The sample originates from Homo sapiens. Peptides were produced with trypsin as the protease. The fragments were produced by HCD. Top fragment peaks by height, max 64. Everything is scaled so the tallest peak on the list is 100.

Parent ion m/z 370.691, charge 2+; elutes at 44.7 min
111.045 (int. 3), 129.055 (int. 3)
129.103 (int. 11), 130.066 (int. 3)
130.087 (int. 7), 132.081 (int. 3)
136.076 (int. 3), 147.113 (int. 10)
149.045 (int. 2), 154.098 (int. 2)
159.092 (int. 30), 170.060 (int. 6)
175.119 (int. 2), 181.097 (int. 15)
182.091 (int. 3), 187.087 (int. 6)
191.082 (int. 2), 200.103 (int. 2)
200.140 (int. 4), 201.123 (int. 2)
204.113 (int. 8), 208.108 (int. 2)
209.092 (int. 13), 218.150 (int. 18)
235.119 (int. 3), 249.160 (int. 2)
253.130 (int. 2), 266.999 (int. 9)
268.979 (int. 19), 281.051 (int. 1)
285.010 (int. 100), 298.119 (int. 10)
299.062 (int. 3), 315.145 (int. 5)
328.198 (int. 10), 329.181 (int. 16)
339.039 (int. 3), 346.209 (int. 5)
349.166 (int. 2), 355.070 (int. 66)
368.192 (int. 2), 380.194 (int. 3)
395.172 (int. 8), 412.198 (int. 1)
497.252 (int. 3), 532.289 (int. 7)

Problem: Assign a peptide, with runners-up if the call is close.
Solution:
1) [-17.0265]-QPWQAK 95%

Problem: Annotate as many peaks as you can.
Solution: 129.103 y1-H2O; 130.087 y1-NH3; 147.113 y1; 159.092 W immonium; 181.097 a2; 191.082 b2-H2O; 200.140 y2-H2O; 201.123 y2-NH3; 209.092 b2; 218.150 y2; 328.198 y3-H2O; 329.181 y3-NH3; 346.209 y3; 395.172 b3; 412.198 internal-PWQ; 532.289 y4